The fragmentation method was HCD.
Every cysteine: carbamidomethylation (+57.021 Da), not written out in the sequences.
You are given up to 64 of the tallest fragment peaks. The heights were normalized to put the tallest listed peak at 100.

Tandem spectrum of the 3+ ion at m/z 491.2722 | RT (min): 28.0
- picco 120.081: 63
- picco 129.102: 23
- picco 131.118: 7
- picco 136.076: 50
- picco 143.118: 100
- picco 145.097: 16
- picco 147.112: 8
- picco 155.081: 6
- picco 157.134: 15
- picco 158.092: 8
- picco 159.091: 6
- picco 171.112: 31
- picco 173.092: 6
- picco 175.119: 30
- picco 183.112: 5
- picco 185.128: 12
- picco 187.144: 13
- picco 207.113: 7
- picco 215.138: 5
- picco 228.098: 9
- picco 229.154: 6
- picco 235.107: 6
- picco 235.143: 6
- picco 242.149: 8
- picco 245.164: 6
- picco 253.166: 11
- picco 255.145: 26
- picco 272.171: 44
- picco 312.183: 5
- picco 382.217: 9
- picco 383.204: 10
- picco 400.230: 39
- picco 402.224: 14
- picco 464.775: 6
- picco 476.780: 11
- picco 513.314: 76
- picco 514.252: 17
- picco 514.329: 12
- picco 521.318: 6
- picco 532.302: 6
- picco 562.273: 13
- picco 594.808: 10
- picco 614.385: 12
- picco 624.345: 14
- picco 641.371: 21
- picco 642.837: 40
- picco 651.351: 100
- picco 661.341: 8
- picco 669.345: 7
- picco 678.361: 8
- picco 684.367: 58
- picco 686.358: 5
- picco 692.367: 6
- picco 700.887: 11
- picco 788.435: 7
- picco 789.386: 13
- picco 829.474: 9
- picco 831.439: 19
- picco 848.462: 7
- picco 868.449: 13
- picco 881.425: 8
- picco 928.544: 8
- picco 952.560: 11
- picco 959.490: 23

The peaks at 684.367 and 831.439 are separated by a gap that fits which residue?
The difference is 147.072, which corresponds to phenylalanine (F), residue mass 147.068.

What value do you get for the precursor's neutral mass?
It is 1470.795 Da, since (m/z − 1.00728) × 3 gives that value.

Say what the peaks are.
* 175.119 = y1
* 272.171 = y2
* 400.230 = y3
* 513.314 = y4
* 641.371 = y5
* 788.435 = y6
* 594.808 = y9^2+
* 651.351 = y10^2+
* 700.887 = y11^2+
* 171.112 = b2
* 684.367 = b6
* 831.439 = b7
* 959.490 = b8
* 158.092 = y1-NH3
* 255.145 = y2-NH3
* 382.217 = y3-H2O
* 383.204 = y3-NH3
* 624.345 = y5-NH3
* 642.837 = y10-NH3^2+
* 692.367 = y11-NH3^2+
* 143.118 = a2
* 242.149 = int. QI
* 120.081 = immonium F

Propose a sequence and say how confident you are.
AVLREDFQIQPR
Estimated confidence: 99%

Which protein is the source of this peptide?
Roundabout homolog 4 (ROBO4, Q8WZ75), residues 133 to 144.